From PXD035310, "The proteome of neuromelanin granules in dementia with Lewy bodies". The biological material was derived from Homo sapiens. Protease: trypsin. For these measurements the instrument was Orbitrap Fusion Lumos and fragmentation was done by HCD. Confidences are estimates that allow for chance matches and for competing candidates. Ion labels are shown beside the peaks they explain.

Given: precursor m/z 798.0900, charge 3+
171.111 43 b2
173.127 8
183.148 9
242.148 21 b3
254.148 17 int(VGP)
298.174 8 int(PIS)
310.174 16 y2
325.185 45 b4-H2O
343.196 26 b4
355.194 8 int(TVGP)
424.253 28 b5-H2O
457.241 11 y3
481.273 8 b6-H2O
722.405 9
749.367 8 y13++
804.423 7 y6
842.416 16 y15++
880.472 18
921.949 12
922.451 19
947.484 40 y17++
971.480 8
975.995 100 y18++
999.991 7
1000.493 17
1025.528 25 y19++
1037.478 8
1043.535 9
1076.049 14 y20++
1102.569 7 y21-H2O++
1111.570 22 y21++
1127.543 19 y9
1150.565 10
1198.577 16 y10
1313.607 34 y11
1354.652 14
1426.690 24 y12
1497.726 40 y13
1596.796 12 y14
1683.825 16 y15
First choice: AVATVGPISVAIDAGHESFLFYK
Chance of being right: 0.99
Other contenders: n/a
Calculated mass: 2391.2474 Da
Protein match: Procathepsin L (CTSL, P07711)
Residues: 238-260
Precursor neutral mass: 2391.248 Da